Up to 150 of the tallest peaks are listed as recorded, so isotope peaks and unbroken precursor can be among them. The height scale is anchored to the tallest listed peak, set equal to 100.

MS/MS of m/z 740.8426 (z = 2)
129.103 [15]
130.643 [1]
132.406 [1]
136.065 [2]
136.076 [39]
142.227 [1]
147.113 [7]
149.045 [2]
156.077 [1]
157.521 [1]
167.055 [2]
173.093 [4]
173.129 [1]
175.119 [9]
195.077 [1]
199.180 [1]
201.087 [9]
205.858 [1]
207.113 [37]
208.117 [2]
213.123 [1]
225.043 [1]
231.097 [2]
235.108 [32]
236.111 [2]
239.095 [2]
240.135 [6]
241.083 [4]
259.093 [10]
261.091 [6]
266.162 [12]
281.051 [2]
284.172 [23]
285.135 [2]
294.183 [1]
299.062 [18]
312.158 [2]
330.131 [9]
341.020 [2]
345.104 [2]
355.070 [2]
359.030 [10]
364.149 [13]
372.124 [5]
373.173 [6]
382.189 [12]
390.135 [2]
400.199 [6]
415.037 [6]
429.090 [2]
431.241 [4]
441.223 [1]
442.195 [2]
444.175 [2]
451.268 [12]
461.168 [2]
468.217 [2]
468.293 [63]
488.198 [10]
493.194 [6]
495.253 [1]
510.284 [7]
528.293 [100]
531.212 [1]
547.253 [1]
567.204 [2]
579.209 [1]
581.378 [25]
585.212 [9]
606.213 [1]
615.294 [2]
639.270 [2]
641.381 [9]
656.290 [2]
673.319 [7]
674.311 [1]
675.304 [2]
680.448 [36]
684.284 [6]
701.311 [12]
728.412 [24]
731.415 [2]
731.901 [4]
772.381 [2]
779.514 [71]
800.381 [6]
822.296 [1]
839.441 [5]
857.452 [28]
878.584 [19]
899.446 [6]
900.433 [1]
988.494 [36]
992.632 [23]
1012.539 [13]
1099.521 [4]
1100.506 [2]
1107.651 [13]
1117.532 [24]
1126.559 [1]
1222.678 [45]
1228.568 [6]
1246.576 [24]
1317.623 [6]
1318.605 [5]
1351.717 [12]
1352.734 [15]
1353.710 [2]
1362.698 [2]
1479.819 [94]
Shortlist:
1. YAEEMESIPFHK [0.99]
Mass error: +0.2 ppm | Matched intensity: 43% | Cleavages seen: 11 of 11 | From protein: Queuosine 5'-phosphate N-glycosylase/hydrolase (LOC113496448, A0A7E5VT09) | Residues: 317-328 | Species: Trichoplusia ni | Precursor neutral mass: 1479.671 Da
Annotation:
mz,ion
129.10,y1-H2O
136.08,imm Y
147.11,y1
207.11,a2
208.12,a2 13C
235.11,b2
236.11,b2 13C
266.16,y2-H2O
284.17,y2
330.13,internal AEE
364.15,b3
372.12,internal EEM-H2O
382.19,internal PFH
390.14,internal EEM
431.24,y3
461.17,internal AEEM
493.19,b4
510.28,y4-H2O
528.29,y4
641.38,y5
728.41,y6
822.30,b7-H2O
839.44,y7-H2O
857.45,y7
988.49,y8
1099.52,y9-H2O
1100.51,y9-NH3
1117.53,y9
1228.57,y10-H2O
1246.58,y10
1317.62,y11

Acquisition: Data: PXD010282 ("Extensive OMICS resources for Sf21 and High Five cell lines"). The study covers Spodoptera frugiperda and Trichoplusia ni. enzyme=trypsin. The peak lists were processed by MaxQuant, which moves fragments of known charge to their 1+ m/z.